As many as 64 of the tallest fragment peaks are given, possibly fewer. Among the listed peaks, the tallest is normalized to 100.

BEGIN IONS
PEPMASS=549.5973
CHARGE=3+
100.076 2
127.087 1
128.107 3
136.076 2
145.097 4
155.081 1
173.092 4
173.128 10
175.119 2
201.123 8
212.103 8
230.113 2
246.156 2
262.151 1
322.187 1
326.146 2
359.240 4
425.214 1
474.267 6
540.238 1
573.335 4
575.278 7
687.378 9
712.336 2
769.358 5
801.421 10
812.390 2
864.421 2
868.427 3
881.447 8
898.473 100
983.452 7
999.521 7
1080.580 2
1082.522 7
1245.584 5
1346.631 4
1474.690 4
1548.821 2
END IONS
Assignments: 136.076 Imm-Y; 145.097 a2; 155.081 b2-18; 173.092 b2; 175.119 y1; 212.103 b3-18; 230.113 b3; 262.151 y2; 575.278 y5; 712.336 y6; 769.358 y7; 868.427 y8; 983.452 y9; 1082.522 y10; 1245.584 y11; 1346.631 y12; 1474.690 y14
Rank 1: ATGATYVDVGHPSESR (very high, 99%)
Modified residues: none
Chemical formula: C69H107N21O26
Precursor mass error: +0.3 ppm
Intensity explained: 27%
Order not fixed by the main ion series: A1-T2, P12-E14

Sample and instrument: organism=Nicotiana benthamiana. Experimental condition: material: leaf nuclear fractions and isolated Cajal bodies; extract: fluorescence-activated sorted nuclei and particles, crosslink reversed; method: label-free, Orbitrap Exploris 480, top20 HCD; pooled peak list. Protein digestion was performed with trypsin. Multiply charged fragments may be listed at their singly charged m/z, since the data were charge-deconvoluted.